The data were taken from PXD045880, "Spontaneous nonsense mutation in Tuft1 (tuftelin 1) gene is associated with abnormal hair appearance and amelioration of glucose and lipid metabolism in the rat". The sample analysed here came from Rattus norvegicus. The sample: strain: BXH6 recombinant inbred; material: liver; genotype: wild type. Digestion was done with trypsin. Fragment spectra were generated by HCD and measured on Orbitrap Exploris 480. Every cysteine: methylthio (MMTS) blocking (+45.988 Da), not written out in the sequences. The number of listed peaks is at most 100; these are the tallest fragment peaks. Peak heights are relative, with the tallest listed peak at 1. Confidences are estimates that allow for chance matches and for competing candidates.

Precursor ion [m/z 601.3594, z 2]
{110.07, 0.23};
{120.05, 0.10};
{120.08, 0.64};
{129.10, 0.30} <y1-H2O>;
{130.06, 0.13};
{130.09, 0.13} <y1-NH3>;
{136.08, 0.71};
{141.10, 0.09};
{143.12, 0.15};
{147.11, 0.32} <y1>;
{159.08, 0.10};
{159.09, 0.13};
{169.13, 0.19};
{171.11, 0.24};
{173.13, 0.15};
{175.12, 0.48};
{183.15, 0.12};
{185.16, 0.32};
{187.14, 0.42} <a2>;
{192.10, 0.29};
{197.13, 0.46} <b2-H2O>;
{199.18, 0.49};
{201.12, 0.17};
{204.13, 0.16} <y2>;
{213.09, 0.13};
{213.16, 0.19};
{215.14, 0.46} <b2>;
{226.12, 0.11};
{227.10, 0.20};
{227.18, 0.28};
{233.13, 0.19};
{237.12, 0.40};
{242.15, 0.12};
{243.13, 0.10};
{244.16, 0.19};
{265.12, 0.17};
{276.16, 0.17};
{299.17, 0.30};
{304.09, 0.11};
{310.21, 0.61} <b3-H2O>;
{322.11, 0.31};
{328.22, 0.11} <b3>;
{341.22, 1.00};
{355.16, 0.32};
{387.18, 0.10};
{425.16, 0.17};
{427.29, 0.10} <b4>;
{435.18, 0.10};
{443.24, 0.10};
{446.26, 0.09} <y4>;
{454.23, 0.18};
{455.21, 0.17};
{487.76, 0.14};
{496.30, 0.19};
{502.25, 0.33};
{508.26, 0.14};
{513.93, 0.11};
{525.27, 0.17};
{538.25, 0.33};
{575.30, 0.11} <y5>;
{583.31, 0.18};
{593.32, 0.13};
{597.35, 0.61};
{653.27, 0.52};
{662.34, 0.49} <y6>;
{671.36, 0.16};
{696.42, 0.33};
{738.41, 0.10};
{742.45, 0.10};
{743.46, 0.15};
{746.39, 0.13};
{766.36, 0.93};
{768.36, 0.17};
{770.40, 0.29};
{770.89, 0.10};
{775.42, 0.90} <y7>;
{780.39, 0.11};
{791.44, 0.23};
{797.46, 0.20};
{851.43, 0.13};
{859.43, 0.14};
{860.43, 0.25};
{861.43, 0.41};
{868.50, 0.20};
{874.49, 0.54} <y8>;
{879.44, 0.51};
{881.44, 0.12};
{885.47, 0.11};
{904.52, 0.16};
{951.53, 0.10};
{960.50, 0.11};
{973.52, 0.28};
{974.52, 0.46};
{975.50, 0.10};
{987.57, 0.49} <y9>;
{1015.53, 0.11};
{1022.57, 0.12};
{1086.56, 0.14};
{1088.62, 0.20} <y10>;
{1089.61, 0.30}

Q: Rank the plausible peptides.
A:
#1 LTLVISELEGK (prob. 99%)
Further peaks fit a co-eluting peptide: YTPEQVAM(ox)ATVTALHR [z=3] - y1 175.12, b2 265.12, y4 496.30, y5 597.35, y6 696.42, y7 797.46, y8 868.50